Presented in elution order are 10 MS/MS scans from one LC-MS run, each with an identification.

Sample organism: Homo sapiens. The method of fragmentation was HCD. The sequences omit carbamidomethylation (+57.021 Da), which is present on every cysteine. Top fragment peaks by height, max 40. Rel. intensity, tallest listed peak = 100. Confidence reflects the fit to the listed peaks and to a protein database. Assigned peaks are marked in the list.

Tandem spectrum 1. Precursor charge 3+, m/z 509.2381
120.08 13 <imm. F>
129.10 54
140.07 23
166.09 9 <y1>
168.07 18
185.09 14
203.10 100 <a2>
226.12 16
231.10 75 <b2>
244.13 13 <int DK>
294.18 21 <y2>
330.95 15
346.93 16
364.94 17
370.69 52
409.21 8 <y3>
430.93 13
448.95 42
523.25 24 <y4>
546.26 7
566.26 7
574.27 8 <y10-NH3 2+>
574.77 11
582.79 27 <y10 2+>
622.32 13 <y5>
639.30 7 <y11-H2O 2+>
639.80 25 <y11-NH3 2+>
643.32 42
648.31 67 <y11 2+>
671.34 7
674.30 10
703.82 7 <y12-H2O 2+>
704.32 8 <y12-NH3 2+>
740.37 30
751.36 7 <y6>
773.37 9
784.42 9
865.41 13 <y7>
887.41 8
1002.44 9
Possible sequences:
* TEMGNKNEVNDKF 99%

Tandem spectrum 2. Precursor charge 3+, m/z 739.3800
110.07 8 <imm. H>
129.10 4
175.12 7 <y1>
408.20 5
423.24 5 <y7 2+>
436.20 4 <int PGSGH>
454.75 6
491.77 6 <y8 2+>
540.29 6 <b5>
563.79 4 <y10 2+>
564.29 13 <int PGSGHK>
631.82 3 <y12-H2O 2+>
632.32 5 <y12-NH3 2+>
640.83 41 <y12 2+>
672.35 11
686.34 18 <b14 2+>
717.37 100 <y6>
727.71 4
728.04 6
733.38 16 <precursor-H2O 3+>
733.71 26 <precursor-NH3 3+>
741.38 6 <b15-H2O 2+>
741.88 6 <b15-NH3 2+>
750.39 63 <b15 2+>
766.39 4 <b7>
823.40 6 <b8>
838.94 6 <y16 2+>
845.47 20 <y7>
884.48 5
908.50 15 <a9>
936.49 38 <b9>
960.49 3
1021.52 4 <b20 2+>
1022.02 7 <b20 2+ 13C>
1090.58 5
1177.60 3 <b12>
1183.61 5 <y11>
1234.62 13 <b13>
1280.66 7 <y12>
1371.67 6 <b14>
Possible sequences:
* GPQTRPEGIPGSGHKPNSMLR 90%

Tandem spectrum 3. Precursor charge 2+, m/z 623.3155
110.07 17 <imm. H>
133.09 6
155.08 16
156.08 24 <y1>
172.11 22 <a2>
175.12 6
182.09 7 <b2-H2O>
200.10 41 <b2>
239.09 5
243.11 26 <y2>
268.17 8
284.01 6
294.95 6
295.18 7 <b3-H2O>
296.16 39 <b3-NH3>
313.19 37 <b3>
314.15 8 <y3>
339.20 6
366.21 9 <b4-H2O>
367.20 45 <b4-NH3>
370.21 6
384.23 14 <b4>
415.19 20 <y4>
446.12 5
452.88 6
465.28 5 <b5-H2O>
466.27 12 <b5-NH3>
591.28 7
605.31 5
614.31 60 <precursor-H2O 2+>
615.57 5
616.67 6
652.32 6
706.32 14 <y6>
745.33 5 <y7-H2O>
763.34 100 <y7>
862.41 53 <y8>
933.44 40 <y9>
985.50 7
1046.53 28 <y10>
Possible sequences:
* QALAVGYQTASH 99%

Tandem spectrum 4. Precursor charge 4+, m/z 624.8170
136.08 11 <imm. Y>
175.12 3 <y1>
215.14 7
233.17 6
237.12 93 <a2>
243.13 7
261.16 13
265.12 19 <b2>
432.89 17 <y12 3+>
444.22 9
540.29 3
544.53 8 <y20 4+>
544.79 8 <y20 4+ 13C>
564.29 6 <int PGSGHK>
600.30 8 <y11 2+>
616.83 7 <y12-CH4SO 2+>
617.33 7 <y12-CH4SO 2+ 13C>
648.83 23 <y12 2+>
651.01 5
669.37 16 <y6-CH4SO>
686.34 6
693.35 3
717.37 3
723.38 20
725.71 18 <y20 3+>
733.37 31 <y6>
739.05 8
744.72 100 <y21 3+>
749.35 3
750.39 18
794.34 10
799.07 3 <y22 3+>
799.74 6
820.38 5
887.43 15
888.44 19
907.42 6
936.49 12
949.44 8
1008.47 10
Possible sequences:
* TYGPQTRPEGIPGSGHKPNSM(ox)LR 90%

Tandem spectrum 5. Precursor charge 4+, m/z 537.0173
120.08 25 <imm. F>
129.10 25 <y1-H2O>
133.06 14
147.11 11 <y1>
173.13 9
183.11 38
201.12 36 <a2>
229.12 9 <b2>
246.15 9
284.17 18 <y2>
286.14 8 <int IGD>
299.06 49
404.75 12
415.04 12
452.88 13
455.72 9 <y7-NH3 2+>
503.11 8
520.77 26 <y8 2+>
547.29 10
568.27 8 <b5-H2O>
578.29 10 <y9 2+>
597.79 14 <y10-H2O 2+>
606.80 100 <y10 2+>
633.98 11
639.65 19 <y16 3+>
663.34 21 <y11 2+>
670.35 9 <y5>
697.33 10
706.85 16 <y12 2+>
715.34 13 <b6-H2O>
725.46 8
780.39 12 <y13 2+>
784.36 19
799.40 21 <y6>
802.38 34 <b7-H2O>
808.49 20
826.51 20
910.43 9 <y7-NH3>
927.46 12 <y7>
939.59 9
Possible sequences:
* EVNDKFSIGDLQEEEKHK 99%

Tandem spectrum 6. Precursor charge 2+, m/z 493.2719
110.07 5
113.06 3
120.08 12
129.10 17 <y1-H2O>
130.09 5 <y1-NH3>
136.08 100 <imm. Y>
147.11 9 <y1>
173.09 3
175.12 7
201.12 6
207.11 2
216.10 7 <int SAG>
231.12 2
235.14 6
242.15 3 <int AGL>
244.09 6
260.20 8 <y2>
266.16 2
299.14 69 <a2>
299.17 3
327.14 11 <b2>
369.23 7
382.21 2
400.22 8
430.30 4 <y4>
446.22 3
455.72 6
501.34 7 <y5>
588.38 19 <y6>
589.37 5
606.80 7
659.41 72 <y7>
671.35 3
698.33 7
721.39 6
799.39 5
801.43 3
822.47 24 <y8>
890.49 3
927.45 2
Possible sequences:
* YYASAGLLK 99%

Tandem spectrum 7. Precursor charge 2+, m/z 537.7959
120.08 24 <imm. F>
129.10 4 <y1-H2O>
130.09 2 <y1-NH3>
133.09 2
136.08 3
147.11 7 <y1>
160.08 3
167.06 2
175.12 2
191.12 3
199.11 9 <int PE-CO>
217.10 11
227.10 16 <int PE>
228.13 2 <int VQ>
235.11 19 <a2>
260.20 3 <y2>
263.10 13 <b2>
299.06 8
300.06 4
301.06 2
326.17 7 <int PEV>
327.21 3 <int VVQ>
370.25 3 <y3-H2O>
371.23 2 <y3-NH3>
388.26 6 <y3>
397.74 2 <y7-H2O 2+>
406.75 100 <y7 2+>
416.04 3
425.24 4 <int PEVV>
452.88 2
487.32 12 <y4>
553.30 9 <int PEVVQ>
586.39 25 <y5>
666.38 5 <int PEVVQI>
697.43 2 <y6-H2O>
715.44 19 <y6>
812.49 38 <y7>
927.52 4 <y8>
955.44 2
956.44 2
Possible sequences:
* FDPEVVQIK 99%

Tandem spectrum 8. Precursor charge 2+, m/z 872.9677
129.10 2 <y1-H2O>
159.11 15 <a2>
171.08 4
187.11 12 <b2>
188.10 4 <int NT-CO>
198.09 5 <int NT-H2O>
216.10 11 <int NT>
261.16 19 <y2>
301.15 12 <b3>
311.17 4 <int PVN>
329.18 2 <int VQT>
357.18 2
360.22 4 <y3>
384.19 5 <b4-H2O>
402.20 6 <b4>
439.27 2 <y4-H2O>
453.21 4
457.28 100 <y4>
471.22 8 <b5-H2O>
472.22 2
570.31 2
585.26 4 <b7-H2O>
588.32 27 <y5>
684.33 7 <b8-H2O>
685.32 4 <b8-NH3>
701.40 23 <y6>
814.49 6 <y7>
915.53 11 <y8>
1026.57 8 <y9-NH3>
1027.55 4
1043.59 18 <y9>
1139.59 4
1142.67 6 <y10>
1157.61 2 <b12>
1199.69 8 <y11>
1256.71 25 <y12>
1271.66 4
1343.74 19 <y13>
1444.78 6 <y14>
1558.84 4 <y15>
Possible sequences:
* SVNTSGGVQTILMPVNK 99%

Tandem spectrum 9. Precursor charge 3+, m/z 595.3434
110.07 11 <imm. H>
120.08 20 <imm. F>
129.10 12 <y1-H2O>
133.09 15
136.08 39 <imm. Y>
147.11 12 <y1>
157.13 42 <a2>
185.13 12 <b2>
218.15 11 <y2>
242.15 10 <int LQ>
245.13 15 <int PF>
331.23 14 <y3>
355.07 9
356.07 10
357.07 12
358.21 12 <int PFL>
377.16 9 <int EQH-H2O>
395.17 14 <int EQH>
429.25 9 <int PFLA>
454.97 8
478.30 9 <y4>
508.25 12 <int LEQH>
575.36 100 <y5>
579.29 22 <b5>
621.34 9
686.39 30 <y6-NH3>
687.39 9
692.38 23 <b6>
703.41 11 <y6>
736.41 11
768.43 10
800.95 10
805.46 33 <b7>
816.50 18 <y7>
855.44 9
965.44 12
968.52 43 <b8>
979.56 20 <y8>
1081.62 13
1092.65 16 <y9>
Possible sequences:
* ALEQHILYLQPFLAK 99%

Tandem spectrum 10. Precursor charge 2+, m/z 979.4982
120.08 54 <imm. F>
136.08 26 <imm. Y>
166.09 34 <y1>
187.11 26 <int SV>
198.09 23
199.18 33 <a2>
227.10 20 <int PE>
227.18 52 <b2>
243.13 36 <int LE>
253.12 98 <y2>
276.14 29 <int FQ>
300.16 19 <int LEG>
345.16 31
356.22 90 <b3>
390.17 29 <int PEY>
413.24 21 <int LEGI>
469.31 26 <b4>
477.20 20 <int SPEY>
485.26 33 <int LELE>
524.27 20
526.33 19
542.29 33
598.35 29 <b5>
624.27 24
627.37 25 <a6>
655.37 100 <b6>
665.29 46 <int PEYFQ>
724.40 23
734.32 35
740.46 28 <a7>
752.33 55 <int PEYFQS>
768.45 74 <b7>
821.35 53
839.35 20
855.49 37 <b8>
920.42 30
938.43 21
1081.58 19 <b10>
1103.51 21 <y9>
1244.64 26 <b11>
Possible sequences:
* ILELEGISPEYFQSVSF 99%